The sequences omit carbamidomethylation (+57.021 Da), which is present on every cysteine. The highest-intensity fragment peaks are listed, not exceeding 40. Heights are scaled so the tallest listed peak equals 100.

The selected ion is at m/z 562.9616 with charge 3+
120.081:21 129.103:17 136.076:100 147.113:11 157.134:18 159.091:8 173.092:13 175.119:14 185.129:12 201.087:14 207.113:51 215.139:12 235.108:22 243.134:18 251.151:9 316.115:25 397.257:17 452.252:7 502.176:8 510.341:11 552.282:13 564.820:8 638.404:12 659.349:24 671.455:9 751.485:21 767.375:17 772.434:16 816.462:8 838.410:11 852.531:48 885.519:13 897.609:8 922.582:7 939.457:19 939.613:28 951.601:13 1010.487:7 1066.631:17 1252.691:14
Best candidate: YAAEDADVTLQLHLK - 99%
Explained intensity: 59% | Bond coverage: 10 of 14 | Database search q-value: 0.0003 | Stretches of unproven order: Y1-A2, A3-E4, D5-A6, H13-L14
Labelled peaks: 147.11 y1+, 397.26 y3+, 510.34 y4+, 638.40 y5+, 751.49 y6+, 852.53 y7+, 951.60 y8+, 1066.63 y9+, 1252.69 y11+, 235.11 b2+, 129.10 y1-H2O+, 207.11 a2+, 173.09 internal AE-CO, 201.09 internal AE, 215.14 internal TL, 251.15 internal LH, 316.12 internal AED, 136.08 immonium Y

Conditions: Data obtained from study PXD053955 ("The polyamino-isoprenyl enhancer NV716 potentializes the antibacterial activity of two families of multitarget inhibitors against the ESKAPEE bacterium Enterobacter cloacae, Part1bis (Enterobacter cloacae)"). Sample organism: Enterobacter cloacae. Digestion enzyme: trypsin. Run on Q Exactive Plus. Fragment m/z values are singly charged equivalents where a charge could be assigned, and as recorded otherwise.